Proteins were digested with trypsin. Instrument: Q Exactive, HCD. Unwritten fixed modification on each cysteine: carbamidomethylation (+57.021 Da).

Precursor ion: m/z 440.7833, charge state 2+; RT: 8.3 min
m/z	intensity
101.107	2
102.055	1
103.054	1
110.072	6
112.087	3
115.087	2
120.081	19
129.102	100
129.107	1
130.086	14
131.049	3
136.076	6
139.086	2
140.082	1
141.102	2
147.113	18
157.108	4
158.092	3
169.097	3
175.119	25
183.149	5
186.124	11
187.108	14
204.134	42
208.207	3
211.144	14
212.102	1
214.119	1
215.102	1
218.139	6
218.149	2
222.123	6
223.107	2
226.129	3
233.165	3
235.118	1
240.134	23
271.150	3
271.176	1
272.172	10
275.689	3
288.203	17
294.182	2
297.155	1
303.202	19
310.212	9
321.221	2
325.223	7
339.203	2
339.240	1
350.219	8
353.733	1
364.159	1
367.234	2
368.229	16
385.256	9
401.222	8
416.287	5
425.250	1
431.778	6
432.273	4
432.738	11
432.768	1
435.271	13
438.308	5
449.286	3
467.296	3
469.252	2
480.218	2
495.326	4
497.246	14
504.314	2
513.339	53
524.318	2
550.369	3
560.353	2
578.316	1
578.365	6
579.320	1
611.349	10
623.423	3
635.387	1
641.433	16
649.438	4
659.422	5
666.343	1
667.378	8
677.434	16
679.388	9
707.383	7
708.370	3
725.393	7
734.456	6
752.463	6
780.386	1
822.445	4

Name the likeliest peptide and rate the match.
1) (-17.03)-QKKPLVGK: 0.99

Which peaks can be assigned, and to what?
mz,ion
101.107,imm(K)
129.102,y1-H2O
130.086,y1-NH3
147.113,y1
186.124,y2-H2O
187.108,y2-NH3
204.134,y2
222.123,b2-H2O
223.107,b2-NH3
240.134,b2
303.202,y3
310.212,int. PLV
321.221,y6++
339.240,int. KPL
350.219,b3-H2O
367.234,int. PLVG
368.229,b3
416.287,y4
431.778,prec-H2O++
432.273,prec-NH3++
438.308,int. KPLV
513.339,y5
550.369,a5
560.353,b5-H2O
578.365,b5
641.433,y6
649.438,a6
659.422,b6-H2O
677.434,b6
734.456,b7

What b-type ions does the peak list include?
b2, b3, b5, b6 and b7.